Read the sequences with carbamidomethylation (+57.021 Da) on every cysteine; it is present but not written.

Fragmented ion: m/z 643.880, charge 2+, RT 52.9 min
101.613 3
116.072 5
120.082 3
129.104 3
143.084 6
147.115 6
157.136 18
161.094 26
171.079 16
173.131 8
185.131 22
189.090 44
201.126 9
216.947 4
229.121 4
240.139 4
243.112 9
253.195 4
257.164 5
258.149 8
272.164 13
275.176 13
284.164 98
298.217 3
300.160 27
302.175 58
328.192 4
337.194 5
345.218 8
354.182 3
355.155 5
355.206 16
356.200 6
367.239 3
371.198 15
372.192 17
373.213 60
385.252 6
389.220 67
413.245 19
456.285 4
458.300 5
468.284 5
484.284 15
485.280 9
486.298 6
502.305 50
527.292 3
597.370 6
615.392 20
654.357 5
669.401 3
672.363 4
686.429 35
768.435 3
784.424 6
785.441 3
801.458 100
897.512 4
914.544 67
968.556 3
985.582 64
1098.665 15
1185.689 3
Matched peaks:
* 147.12 = y1
* 275.18 = y2
* 389.22 = y3
* 502.31 = y4
* 615.39 = y5
* 686.43 = y6
* 801.46 = y7
* 914.54 = y8
* 985.58 = y9
* 1098.67 = y10
* 189.09 = b2
* 302.18 = b3
* 373.21 = b4
* 486.30 = b5
* 672.36 = b7
* 129.10 = y1-H2O
* 257.16 = y2-H2O
* 258.15 = y2-NH3
* 372.19 = y3-NH3
* 485.28 = y4-NH3
* 669.40 = y6-NH3
* 784.42 = y7-NH3
* 897.51 = y8-NH3
* 968.56 = y9-NH3
* 484.28 = y9-H2O(2+)
* 171.08 = b2-H2O
* 284.16 = b3-H2O
* 355.21 = b4-H2O
* 468.28 = b5-H2O
* 654.36 = b7-H2O
* 161.09 = a2
* 345.22 = a4
* 458.30 = a5
* 157.14 = LA-CO internal
* 173.13 = SL-CO internal
* 185.13 = LA internal
* 201.13 = SL internal
* 229.12 = ID internal
* 243.11 = NQ internal
* 272.16 = SLA internal
* 298.22 = LAI internal
* 300.16 = AID internal
* 356.20 = INQ internal
* 371.20 = AIDA internal
* 385.25 = SLAI internal
* 413.25 = LAID internal
Match: TSLAIDAIINQK (confidence 99%)
Mods: none; Monoisotopic mass: 1285.7242 Da; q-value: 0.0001; From protein: ATP synthase subunit alpha (atpA, A0A1D2K0N9); Position in protein: 176-187; Species: Brochothrix thermosphacta; Order not shown by the fragments: T1-S2

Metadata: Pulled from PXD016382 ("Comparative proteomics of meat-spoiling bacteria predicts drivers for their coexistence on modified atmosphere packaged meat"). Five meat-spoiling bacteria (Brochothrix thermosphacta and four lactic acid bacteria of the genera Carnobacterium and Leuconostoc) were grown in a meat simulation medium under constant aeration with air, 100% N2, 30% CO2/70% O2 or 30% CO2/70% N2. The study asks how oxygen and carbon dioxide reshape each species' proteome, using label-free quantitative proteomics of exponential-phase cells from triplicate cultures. Experimental condition: material: bacterial cells; medium: meat simulation medium; time: exponential growth phase. Proteins were proteolysed with trypsin. The fragmentation method was HCD, and the measurements were made on Q Exactive HF-X.